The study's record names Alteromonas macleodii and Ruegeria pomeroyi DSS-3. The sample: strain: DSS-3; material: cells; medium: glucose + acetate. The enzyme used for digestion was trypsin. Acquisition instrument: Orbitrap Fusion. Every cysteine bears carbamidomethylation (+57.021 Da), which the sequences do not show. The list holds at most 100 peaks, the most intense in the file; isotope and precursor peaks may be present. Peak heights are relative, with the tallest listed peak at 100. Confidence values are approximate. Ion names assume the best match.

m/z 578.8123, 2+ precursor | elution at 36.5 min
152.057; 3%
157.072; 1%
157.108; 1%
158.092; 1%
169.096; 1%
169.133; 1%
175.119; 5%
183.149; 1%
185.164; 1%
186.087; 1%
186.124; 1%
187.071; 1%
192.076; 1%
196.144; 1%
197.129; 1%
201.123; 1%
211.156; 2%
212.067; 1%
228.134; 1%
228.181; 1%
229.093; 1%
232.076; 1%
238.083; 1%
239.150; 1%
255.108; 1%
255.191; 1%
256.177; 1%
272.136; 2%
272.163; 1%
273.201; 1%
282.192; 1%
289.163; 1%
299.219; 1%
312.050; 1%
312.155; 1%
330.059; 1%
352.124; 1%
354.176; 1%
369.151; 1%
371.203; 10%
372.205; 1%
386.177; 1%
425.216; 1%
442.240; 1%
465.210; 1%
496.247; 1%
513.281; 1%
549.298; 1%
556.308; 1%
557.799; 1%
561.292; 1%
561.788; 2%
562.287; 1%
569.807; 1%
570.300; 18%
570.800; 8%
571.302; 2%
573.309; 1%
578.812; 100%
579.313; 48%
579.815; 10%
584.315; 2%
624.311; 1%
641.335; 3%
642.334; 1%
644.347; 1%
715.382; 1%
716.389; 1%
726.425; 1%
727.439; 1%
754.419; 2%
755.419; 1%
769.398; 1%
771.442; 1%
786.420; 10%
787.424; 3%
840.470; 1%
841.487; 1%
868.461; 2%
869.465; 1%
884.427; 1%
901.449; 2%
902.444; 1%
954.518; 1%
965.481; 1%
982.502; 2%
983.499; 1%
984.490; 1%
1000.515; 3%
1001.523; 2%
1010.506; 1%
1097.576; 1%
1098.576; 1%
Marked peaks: 175.119 y1; 289.163 y2; 573.309 y5; 644.347 y6; 715.382 y7; 786.420 y8; 901.449 y9; 1000.515 y10; 256.177 b2; 371.203 b3; 442.240 b4; 513.281 b5; 584.315 b6; 641.335 b7; 754.419 b8; 868.461 b9; 982.502 b10; 157.108 y1-H2O; 158.092 y1-NH3; 272.136 y2-NH3; 386.177 y3-NH3; 769.398 y8-NH3; 884.427 y9-NH3; 239.150 b2-NH3; 354.176 b3-NH3; 425.216 b4-NH3; 496.247 b5-NH3; 624.311 b7-NH3; 965.481 b10-NH3; 228.181 a2; 726.425 a8; 840.470 a9; 569.807 precursor-H2O^2; 570.300 precursor-NH3^2; 578.812 precursor^2; 187.071 int(DA); 228.134 int(LN); 229.093 int(NN); 372.205 b3 iso1; 570.800 precursor-NH3^2 iso1; 571.302 precursor-NH3^2 iso2; 579.313 precursor^2 iso1; 579.815 precursor^2 iso2; 642.334 b7 iso1; 716.389 y7 iso1; 755.419 b8 iso1; 787.424 y8 iso1; 869.465 b9 iso1; 983.499 b10 iso1; 1001.523 y10 iso1
Putative peptide: RVDAAAGLNNR
Certainty: firm
Runners-up: -
PTMs: none
Molecular formula: C46H81N19O16
Share of listed intensity explained: 91%
Backbone bonds with an ion: 10 of 10
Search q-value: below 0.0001
Precursor neutral mass: 1155.610 Da